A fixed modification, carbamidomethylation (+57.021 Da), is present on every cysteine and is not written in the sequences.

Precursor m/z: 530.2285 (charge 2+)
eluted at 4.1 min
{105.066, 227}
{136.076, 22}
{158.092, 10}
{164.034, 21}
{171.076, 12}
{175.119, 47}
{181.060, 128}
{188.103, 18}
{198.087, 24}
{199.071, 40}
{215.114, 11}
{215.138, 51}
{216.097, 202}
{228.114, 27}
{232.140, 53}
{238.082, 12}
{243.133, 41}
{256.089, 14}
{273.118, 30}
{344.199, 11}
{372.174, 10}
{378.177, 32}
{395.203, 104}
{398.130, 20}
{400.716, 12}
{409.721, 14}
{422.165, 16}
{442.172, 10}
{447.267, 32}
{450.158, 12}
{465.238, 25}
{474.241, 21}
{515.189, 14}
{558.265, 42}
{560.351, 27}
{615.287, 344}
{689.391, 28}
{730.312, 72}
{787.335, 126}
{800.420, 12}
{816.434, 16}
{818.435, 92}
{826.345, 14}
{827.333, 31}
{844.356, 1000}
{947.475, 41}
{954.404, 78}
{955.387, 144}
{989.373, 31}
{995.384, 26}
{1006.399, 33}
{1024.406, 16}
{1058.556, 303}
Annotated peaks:
844.356,y8
615.287,y5
216.097,b2
955.387,y9-NH3
787.335,y7
395.203,y3
954.404,y9-H2O
730.312,y6
232.140,y2
175.119,y1
558.265,y4
199.071,b2-NH3
378.177,y3-NH3
827.333,y8-NH3
273.118,b3
198.087,b2-H2O
136.076,imm Y
188.103,a2
826.345,y8-H2O
256.089,b3-NH3
215.114,y2-NH3
158.092,y1-NH3
Best match: SQGGDGYYGR, firm
Modified residues: none
Formula: C44H62N14O17
Calculated mass: 1058.4417 Da
Intensity explained: 65%
Cleavages seen: 8 of 9
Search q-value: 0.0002
Stretches of unproven order: S1-Q2

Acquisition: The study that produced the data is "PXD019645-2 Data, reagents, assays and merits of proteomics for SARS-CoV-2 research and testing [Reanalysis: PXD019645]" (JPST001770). Digestion: trypsin. The instrument in this experiment was Orbitrap Fusion Lumos.